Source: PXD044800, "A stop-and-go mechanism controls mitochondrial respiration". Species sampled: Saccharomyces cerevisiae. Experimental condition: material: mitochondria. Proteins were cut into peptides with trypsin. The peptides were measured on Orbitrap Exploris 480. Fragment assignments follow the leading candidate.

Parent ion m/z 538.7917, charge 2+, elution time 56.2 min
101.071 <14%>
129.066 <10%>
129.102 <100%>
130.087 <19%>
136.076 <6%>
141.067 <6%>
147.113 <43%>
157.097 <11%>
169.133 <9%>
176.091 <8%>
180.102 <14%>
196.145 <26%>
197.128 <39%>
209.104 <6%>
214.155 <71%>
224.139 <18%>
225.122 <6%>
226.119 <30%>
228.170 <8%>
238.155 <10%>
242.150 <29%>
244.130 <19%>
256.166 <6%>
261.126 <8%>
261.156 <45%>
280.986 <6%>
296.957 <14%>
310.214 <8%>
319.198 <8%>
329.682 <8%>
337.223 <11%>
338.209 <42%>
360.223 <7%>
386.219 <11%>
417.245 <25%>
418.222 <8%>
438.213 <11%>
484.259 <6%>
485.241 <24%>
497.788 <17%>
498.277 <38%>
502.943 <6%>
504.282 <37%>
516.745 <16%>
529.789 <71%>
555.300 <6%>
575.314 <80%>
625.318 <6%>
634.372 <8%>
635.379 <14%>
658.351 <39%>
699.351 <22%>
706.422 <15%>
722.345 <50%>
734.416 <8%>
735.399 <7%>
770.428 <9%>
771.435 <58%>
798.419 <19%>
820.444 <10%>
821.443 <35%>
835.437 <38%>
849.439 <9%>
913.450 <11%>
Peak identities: 129.102 y1-H2O+; 575.314 y6+; 214.155 a2+; 529.789 precursor-H2O++; 771.435 y8-CH4SO+; 722.345 y7+; 261.156 y2+; 147.113 y1+; 338.209 b3-NH3+; 658.351 y7-CH4SO+; 835.437 y8+; 504.282 y5+; 242.150 b2+; 417.245 y4+; 485.241 b4-NH3+; 699.351 b7-H2O+; 130.087 y1-NH3+; 244.130 y2-NH3+; 798.419 b8-H2O+; 224.139 b2-H2O+; 101.071 a1+; 157.097 internal GV; 913.450 b9-NH3+; 337.223 b3-H2O+; 386.219 y8-CH4SO++; 261.126 internal LM(+15.99); 418.222 y8++; 360.223 y3+; 484.259 b4-H2O+; 555.300 b5-H2O+; 225.122 b2-NH3+
Ranking:
1. QLLM(+15.99)ASGVNK [secure]
Formula: C45H81N13O15S; Precursor mass error: -0.7 ppm; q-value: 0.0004; Taxon: Saccharomyces cerevisiae; Measured neutral mass: 1075.569 Da; Order taken from the database: Q1-L2